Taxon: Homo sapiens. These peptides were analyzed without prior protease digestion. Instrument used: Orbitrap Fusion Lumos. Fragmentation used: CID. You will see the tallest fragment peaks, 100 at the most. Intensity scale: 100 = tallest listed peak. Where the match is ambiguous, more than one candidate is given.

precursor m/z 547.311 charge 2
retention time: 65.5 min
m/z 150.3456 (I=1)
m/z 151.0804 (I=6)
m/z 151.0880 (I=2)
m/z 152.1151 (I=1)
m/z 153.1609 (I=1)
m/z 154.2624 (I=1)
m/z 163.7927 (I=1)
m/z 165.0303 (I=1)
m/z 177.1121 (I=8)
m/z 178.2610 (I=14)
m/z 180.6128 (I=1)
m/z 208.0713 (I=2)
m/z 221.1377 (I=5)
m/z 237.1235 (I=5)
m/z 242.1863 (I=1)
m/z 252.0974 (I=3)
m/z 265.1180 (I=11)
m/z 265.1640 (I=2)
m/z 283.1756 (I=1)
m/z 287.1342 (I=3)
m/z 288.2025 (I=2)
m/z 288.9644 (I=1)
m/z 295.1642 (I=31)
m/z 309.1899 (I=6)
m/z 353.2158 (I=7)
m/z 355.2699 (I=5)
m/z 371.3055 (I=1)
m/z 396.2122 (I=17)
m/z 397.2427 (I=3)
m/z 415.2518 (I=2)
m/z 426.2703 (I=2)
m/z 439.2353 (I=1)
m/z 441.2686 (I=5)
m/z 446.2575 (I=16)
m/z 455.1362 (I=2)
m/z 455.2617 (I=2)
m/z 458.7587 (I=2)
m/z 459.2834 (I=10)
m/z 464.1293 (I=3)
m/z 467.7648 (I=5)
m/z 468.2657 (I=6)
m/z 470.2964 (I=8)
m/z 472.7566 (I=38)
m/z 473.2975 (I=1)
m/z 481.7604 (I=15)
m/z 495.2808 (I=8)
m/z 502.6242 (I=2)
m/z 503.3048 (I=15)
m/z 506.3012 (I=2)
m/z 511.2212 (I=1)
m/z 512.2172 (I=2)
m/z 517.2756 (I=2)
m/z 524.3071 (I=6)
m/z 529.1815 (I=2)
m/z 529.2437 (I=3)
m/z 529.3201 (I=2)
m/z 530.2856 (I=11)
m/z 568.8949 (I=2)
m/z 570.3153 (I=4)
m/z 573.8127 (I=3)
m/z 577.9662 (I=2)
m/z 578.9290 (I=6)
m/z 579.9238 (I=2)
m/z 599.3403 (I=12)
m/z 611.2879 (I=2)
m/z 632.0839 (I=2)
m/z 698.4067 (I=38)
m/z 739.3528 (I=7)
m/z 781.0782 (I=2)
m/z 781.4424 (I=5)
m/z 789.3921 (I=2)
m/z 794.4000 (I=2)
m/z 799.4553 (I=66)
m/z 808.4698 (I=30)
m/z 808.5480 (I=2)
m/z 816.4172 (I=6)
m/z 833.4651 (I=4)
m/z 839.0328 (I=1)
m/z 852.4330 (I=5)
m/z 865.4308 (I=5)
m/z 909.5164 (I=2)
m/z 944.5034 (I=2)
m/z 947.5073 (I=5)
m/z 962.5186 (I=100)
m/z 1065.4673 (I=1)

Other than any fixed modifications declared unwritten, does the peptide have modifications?
No, none.

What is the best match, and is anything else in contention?
KLLDEVTYL
Chance of being right: 99%

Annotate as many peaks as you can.
962.5186 = b8 | 799.4553 = b7 | 698.4067 = b6 | 472.7566 = b8-H2O^2 | 295.1642 = y2 | 396.2122 = y3 | 481.7604 = b8^2 | 599.3403 = b5 | 265.1180 = int TY | 495.2808 = y4 | 470.2964 = b4 | 739.3528 = y6 | 781.4424 = b7-H2O | 852.4330 = y7 | 355.2699 = b3 | 947.5073 = y8-H2O | 237.1235 = int TY-CO | 944.5034 = b8-H2O | 242.1863 = b2

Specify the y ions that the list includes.
y2, y3, y4, y6 and y7.

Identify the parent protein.
Cytochrome P450 2J2 (CYP2J2, P51589), residues 213 to 221.

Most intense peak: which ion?
The identity of the m/z 962.5186 peak is b8: the first 8 residues (KLLDEVTY), charge 1+.

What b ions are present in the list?
b2, b3, b4, b5, b6, b7 and b8.